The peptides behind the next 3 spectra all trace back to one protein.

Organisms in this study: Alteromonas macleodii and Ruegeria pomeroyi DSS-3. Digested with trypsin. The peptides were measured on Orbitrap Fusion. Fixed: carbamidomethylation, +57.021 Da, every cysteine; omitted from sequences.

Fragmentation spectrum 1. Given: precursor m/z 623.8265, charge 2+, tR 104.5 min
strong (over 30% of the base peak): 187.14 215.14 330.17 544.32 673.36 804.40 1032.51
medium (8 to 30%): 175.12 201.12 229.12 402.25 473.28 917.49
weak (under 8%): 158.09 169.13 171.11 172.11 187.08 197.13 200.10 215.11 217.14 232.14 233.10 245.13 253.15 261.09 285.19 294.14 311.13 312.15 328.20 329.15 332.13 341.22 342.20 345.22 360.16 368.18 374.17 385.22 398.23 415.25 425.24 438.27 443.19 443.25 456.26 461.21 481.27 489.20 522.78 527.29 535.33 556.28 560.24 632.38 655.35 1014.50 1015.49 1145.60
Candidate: TLDLMEAAGLGR - almost certain
Interpreted peaks: 175.12 (y1); 232.14 (y2); 345.22 (y3); 402.25 (y4); 473.28 (y5); 544.32 (y6); 673.36 (y7); 804.40 (y8); 917.49 (y9); 1032.51 (y10); 1145.60 (y11); 215.14 (b2); 330.17 (b3); 443.25 (b4); 158.09 (y1-NH3); 215.11 (y2-NH3); 328.20 (y3-NH3); 385.22 (y4-NH3); 456.26 (y5-NH3); 527.29 (y6-NH3); 655.35 (y7-H2O); 1014.50 (y10-H2O); 197.13 (b2-H2O); 312.15 (b3-H2O); 425.24 (b4-H2O); 556.28 (b5-H2O); 187.14 (a2); 415.25 (a4); 171.11 (GL internal); 200.10 (AAG internal); 201.12 (LD-CO internal); 217.14 (LM-CO internal); 229.12 (LD internal); 233.10 (ME-CO internal); 245.13 (LM internal); 261.09 (ME internal); 329.15 (EAAG internal); 332.13 (MEA internal); 342.20 (LDL internal); 360.16 (DLM internal); 374.17 (LME internal); 489.20 (DLME internal)

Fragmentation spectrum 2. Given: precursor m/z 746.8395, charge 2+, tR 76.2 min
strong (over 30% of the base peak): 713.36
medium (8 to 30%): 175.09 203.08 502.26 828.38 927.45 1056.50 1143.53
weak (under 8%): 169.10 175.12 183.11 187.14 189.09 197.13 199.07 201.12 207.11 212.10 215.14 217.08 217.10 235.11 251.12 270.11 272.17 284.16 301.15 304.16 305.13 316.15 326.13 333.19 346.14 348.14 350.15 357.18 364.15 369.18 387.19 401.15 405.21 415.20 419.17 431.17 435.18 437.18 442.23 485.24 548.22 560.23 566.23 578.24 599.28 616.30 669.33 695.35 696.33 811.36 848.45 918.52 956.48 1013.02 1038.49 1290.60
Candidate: AMFSEVDPNPTER - almost certain
Interpreted peaks: 175.12 (y1); 304.16 (y2); 405.21 (y3); 502.26 (y4); 616.30 (y5); 713.36 (y6); 357.18 (y6 2+); 828.38 (y7); 927.45 (y8); 1056.50 (y9); 1143.53 (y10); 1290.60 (y11); 203.08 (b2); 350.15 (b3); 437.18 (b4); 566.23 (b5); 485.24 (y4-NH3); 599.28 (y5-NH3); 695.35 (y6-H2O); 696.33 (y6-NH3); 811.36 (y7-NH3); 1038.49 (y9-H2O); 419.17 (b4-H2O); 548.22 (b5-H2O); 175.09 (a2); 189.09 (SE-CO internal); 199.07 (SE-H2O internal); 207.11 (FS-CO internal); 212.10 (PN internal); 217.08 (SE internal); 217.10 (FS-H2O internal); 235.11 (FS internal); 316.15 (SEV internal); 346.14 (FSE-H2O internal); 364.15 (FSE internal); 431.17 (SEVD internal)

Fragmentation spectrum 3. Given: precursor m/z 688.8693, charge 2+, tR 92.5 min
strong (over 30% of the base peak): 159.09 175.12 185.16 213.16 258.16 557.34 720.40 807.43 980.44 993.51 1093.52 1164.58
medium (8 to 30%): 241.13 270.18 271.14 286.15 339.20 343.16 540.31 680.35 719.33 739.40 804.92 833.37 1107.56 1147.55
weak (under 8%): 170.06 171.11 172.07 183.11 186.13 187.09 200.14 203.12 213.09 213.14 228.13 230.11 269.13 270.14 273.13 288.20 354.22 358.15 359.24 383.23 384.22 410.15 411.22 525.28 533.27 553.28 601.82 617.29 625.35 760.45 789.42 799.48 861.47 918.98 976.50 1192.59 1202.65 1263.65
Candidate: LVGNWSYPTAIR - almost certain
Interpreted peaks: 175.12 (y1); 288.20 (y2); 359.24 (y3); 557.34 (y5); 720.40 (y6); 807.43 (y7); 993.51 (y8); 1107.56 (y9); 1164.58 (y10); 1263.65 (y11); 213.16 (b2); 270.18 (b3); 384.22 (b4); 540.31 (y5-NH3); 789.42 (y7-H2O); 1147.55 (y10-NH3); 553.28 (b5-NH3); 185.16 (a2); 680.35 (prec-NH3 2+); 172.07 (GN internal); 270.14 (PTA internal); 271.14 (VGN internal); 358.15 (GNW internal); 383.23 (PTAI internal); 159.09 (imm. W)
Probably co-isolated: WVIFNGEAEASR, charge 2, m/z 689.84; its peaks: 286.15 (b2); 533.27 (y5); 719.33 (y7); 833.37 (y8); 980.44 (y9); 1093.52 (y10); 1192.59 (y11)

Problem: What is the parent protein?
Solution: Alcohol dehydrogenase 2 (SPO2609, Q5LQ86, Ruegeria pomeroyi).

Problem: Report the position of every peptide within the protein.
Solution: LVGNWSYPTAIR (3-14), TLDLMEAAGLGR (52-63), AMFSEVDPNPTER (64-76).

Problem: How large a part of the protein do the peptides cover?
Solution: covered=37; length=381 residues; coverage=10%